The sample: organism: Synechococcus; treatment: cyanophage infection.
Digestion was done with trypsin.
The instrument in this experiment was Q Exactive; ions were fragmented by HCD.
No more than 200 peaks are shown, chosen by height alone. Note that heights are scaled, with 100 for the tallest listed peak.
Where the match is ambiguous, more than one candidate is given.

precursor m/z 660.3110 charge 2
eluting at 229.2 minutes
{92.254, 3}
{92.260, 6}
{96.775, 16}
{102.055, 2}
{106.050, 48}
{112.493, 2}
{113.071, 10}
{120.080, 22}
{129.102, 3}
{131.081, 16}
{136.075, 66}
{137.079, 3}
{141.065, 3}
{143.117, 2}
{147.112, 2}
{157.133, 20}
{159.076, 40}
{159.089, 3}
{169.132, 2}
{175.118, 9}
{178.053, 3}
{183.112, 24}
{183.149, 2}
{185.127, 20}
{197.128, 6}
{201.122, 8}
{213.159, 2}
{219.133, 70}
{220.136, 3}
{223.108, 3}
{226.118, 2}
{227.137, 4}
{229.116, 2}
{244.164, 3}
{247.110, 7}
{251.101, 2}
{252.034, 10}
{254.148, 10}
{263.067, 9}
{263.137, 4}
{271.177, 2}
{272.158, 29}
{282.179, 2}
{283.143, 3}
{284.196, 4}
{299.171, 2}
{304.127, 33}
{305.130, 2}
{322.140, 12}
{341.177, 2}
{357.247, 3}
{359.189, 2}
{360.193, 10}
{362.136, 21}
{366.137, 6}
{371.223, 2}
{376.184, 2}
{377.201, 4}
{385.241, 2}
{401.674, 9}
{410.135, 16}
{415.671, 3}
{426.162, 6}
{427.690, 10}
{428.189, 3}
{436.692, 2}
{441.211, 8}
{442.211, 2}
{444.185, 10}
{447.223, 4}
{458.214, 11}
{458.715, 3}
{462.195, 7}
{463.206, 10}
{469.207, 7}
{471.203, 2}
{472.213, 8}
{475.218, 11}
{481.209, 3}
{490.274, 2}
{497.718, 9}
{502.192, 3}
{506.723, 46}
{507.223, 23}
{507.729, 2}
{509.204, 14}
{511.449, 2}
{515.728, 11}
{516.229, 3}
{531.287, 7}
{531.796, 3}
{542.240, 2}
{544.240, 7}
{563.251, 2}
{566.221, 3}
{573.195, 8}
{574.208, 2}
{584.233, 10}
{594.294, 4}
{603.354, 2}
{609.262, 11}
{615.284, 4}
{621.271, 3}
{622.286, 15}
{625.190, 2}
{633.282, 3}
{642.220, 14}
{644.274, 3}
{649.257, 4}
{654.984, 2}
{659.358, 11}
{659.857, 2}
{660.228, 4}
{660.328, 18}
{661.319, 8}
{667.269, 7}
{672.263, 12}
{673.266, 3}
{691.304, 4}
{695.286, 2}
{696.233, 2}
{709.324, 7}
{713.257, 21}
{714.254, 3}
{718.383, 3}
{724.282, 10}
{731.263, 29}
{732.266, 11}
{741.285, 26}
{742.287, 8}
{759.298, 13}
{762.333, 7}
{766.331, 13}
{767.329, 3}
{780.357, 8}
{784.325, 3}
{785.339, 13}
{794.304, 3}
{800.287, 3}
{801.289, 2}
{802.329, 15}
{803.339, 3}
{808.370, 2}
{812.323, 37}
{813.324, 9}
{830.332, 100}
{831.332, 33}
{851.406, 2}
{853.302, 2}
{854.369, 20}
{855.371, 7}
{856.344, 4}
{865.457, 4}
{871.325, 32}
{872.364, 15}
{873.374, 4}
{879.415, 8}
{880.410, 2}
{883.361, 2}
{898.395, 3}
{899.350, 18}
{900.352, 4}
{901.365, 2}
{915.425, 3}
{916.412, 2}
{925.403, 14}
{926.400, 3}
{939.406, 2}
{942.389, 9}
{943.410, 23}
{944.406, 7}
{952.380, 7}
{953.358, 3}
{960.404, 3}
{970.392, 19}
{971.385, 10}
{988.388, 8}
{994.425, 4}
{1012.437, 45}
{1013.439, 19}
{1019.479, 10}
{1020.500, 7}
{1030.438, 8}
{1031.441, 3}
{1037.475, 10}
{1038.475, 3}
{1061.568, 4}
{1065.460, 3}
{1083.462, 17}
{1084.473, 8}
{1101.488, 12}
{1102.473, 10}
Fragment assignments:
106.05 → y1
219.13 → y2
377.20 → y4
851.41 → y8
159.08 → b2
322.14 → b3
469.21 → b4
584.23 → b5
731.26 → b6
830.33 → b7
943.41 → b8
1030.44 → b9
1101.49 → b10
201.12 → y2-H2O
272.16 → y3-H2O
359.19 → y4-H2O
718.38 → y7-H2O
141.07 → b2-H2O
304.13 → b3-H2O
566.22 → b5-H2O
667.27 → b6-CH4SO
713.26 → b6-H2O
812.32 → b7-H2O
879.42 → b8-CH4SO
925.40 → b8-H2O
1012.44 → b9-H2O
1083.46 → b10-H2O
131.08 → a2
441.21 → a4
915.43 → a8
157.13 → internal AI-CO
185.13 → internal AI
213.16 → internal VI
223.11 → internal SY-CO
247.11 → internal M(+15.99)V
251.10 → internal SY
263.07 → internal DM(+15.99)
360.19 → internal M(+15.99)VI
362.14 → internal DM(+15.99)V
385.24 → internal ISAI
410.14 → internal FDM(+15.99)
426.16 → internal YFD
447.22 → internal M(+15.99)VIS
475.22 → internal DM(+15.99)VI
509.20 → internal FDM(+15.99)V
573.20 → internal YFDM(+15.99)
120.08 → Imm-F
136.08 → Imm-Y
137.08 → Imm-Y 13C
220.14 → y2 13C
305.13 → b3-H2O 13C
442.21 → a4 13C
732.27 → b6 13C
813.32 → b7-H2O 13C
831.33 → b7 13C
926.40 → b8-H2O 13C
944.41 → b8 13C
1013.44 → b9-H2O 13C
1031.44 → b9 13C
1084.47 → b10-H2O 13C
Sequence: ASYFDM(+15.99)VISAIS
Assignment confidence: 0.99
Alternative assignments: none close
Mods: oxidation on M6 | Observed mass: 1318.607 Da | Specificity: one end was not made by the enzyme | Residues whose order the peaks leave open: A1-S2